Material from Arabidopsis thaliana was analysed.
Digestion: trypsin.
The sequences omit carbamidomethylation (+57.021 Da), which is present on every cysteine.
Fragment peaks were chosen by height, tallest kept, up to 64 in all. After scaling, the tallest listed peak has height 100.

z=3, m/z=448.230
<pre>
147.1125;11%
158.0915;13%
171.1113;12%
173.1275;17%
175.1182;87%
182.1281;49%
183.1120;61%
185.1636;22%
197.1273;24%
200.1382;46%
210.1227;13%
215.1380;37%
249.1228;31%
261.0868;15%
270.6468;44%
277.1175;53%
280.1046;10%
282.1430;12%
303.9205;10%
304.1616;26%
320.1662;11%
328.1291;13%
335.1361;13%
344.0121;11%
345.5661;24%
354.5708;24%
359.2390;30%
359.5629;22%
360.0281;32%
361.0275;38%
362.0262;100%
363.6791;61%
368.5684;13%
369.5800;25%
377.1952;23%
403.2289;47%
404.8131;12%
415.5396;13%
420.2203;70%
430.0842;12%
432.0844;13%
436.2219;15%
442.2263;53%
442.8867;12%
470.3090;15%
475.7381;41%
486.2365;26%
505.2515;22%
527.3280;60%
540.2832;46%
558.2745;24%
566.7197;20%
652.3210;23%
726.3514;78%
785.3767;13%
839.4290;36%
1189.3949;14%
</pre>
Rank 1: QVFEIGEHVER
How sure: near certain, 99%
Mods: none
Chemical formula: C59H91N17O19
Monoisotopic mass: 1341.6677 Da
Intensity explained: 48%
Bond coverage: 7 of 10
Precursor neutral mass: 1341.668 Da
Ion assignments:
158.0915	y1-NH3
171.1113	internal-IG
175.1182	y1
200.1382	a2
210.1227	b2-H2O
249.1228	internal-FE-CO
270.6468	y4++
277.1175	internal-FE
304.1616	y2
363.6791	y6++
403.2289	y3
420.2203	y7++
442.2263	prec-H2O+++
475.7381	y8-H2O++
486.2365	b4-H2O
540.2832	y4
558.2745	y9++
726.3514	y6
785.3767	b7-H2O
839.4290	y7